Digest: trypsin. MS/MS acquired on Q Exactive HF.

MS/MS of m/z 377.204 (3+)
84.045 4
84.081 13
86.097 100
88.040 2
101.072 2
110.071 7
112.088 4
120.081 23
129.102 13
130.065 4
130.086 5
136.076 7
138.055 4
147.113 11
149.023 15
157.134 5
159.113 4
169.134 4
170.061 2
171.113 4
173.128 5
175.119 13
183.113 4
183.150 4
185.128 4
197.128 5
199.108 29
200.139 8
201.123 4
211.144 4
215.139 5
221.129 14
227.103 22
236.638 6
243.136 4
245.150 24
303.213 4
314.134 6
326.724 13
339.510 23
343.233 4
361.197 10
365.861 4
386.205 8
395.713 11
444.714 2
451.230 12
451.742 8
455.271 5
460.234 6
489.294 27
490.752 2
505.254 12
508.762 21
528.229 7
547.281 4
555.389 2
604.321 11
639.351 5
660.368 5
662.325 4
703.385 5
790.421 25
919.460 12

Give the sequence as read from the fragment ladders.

The precursor has m/z 377.204 and charge 3+, which gives a neutral mass of 1128.590 Da.

Stepping through the y ions from the C-terminus, beginning from water plus a proton (19.018):
y1 147.113: +128.095 = K
y2 303.213: +156.100 = R
y3 489.294: +186.081 = W
y4 604.321: +115.027 = D
y5 703.385: +99.064 = V
y6 790.421: +87.036 = S
y7 919.460: +129.039 = E
Gap from the last y ion to MH+: 210.14 = possibly L/I + P

So far the sequence reads <gap 210.14>ESVDWRK, with masses in place of the unread parts.

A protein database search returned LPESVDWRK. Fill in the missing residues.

210.14: LP, 210.137 by calculation
Peptide mass: 1128.593 Da (calculated).

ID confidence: 99%
Peak assignments:
86.097 imm L/I
199.108 internal PE-CO
489.294 y(3)
790.421 y(6)
245.150 y(3)^2
339.510 y(8)^3
227.103 internal PE
508.762 y(8)^2
129.102 y(1)-H2O
84.081 imm K-NH3
451.230 y(7)-H2O^2
919.460 y(7)
604.321 y(4)
395.713 y(6)^2
147.113 y(1)
528.229 internal PESVD
460.234 y(7)^2
314.134 internal PES
236.638 y(3)-NH3^2
130.086 y(1)-NH3
703.385 y(5)
183.150 a(2)
84.045 imm E-H2O
303.213 y(2)
211.144 b(2)
112.088 imm R-NH3
88.040 imm D